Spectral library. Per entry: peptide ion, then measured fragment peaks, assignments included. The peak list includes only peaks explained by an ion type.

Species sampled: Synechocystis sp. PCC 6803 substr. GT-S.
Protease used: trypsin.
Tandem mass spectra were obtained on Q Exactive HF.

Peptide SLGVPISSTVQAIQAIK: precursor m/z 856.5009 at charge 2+
m/z=129.102, rel=14, label=y1-H2O
m/z=147.113, rel=6, label=y1
m/z=173.128, rel=10, label=a2
m/z=183.149, rel=19, label=internal PI-CO
m/z=201.123, rel=23, label=b2
m/z=211.144, rel=12, label=internal PI
m/z=258.144, rel=71, label=b3
m/z=260.196, rel=2, label=y2
m/z=280.165, rel=2, label=internal PIS-H2O
m/z=298.176, rel=7, label=internal PIS
m/z=313.189, rel=1, label=internal QAI
m/z=329.218, rel=48, label=a4
m/z=331.233, rel=4, label=y3
m/z=357.213, rel=21, label=b4
m/z=385.209, rel=2, label=internal PISS
m/z=426.273, rel=1, label=a5
m/z=442.269, rel=1, label=y4-NH3
m/z=454.265, rel=2, label=b5
m/z=459.292, rel=6, label=y4
m/z=486.255, rel=2, label=internal PISST
m/z=572.374, rel=4, label=y5
m/z=585.326, rel=2, label=internal PISSTV
m/z=643.413, rel=5, label=y6
m/z=654.383, rel=1, label=b7
m/z=669.392, rel=4, label=y13-H2O²⁺
m/z=678.397, rel=48, label=y13²⁺
m/z=727.931, rel=1, label=y14²⁺
m/z=728.436, rel=2, label=y14²⁺ M+1
m/z=754.449, rel=2, label=y7-NH3
m/z=771.471, rel=10, label=y7
m/z=870.540, rel=7, label=y8
m/z=971.589, rel=5, label=y9
m/z=1058.620, rel=9, label=y10
m/z=1145.652, rel=31, label=y11
m/z=1258.735, rel=5, label=y12
m/z=1337.788, rel=2, label=y13-H2O
m/z=1338.772, rel=2, label=y13-NH3
m/z=1355.788, rel=100, label=y13
m/z=1511.874, rel=2, label=y15
Conf.: confident, 99%

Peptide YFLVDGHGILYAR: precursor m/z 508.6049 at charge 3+
m/z=110.071, rel=8, label=imm. H
m/z=120.081, rel=34, label=imm. F
m/z=136.076, rel=100, label=imm. Y
m/z=175.119, rel=14, label=y1
m/z=207.113, rel=9, label=internal YA-CO
m/z=233.165, rel=9, label=internal FL-CO
m/z=235.107, rel=6, label=internal YA
m/z=261.160, rel=6, label=internal FL
m/z=283.144, rel=53, label=a2
m/z=311.139, rel=13, label=b2
m/z=415.237, rel=8, label=y7²⁺
m/z=443.748, rel=9, label=y8²⁺
m/z=501.263, rel=16, label=y9²⁺
m/z=522.297, rel=8, label=y4
m/z=550.798, rel=19, label=y10²⁺
m/z=551.298, rel=20, label=y10²⁺ M+1
m/z=598.334, rel=3, label=y11-H2O²⁺
m/z=607.336, rel=27, label=y11²⁺
m/z=607.838, rel=29, label=y11²⁺ M+1
m/z=635.384, rel=5, label=y5
m/z=680.871, rel=8, label=y12²⁺
m/z=681.375, rel=10, label=y12²⁺ M+1
m/z=692.407, rel=28, label=y6
m/z=886.484, rel=5, label=y8
m/z=1001.514, rel=12, label=y9
Conf.: confident, 99%

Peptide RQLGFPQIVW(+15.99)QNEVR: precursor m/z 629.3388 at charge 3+
m/z=175.119, rel=73, label=y1
m/z=191.118, rel=44, label=b3-NH3²⁺
m/z=414.231, rel=19, label=b7²⁺
m/z=424.207, rel=16, label=y6²⁺
m/z=470.772, rel=17, label=b8²⁺
m/z=517.274, rel=20, label=y4
m/z=602.341, rel=90, label=b5
m/z=645.331, rel=42, label=y5
m/z=827.452, rel=83, label=b7
m/z=847.405, rel=100, label=y6
m/z=940.544, rel=55, label=b8
m/z=946.473, rel=70, label=y7
m/z=1039.609, rel=26, label=b9
m/z=1059.555, rel=23, label=y8
Conf.: fairly confident, 90%